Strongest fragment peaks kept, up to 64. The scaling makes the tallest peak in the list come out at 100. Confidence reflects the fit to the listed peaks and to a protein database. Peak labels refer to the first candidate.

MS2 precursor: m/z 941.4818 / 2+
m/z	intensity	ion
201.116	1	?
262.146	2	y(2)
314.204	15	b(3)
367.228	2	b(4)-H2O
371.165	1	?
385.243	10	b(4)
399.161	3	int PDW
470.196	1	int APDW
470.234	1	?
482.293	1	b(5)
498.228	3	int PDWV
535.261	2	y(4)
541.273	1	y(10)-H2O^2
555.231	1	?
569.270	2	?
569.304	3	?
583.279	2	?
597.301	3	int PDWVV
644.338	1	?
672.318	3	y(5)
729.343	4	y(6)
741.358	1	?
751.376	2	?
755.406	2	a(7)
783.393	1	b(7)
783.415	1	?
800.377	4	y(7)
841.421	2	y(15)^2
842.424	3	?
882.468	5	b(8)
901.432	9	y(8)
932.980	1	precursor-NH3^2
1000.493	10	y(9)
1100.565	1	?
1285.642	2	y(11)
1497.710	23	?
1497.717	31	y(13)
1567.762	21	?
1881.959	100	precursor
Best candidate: SLIAPDWVVTAGHC(cam)ISR, 99%
Mass error: -4.1 ppm
Cleavages seen: 13 of 16
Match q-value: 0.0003
Species: Homo sapiens
Precursor neutral mass: 1880.949 Da
Specificity: one end was not made by the enzyme

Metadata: Peptides were generated by digestion with trypsin.